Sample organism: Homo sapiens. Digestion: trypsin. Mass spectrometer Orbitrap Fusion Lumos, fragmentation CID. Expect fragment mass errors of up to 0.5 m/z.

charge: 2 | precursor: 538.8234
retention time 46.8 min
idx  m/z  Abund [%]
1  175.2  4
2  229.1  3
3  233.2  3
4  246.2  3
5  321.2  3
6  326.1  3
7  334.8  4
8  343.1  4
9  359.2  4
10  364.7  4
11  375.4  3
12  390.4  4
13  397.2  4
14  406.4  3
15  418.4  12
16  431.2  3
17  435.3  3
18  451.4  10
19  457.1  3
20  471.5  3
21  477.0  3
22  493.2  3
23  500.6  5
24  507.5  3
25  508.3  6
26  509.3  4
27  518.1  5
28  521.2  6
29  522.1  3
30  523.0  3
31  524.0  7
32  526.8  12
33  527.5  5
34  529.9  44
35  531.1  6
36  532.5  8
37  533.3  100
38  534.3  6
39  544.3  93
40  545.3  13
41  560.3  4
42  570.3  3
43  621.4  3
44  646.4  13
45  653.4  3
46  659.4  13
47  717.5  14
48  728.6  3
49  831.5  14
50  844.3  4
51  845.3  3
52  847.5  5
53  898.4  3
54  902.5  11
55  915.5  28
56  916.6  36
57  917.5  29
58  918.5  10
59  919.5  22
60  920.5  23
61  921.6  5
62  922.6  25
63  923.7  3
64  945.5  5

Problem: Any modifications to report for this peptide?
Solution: Reportable modification: yes; a TMTpro tag on the N-terminus.

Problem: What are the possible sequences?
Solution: [+304.2071]-IDIANAR [very high]

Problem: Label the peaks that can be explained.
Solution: 175.2 y1; 246.2 y2; 343.1 y3-17; 390.4 a1; 418.4 b1; 431.2 y4; 529.9 parent-18^2+; 533.3 b2; 534.3 b2 isotope; 544.3 y5; 545.3 y5 isotope; 646.4 b3; 659.4 y6; 717.5 b4; 831.5 b5; 902.5 b6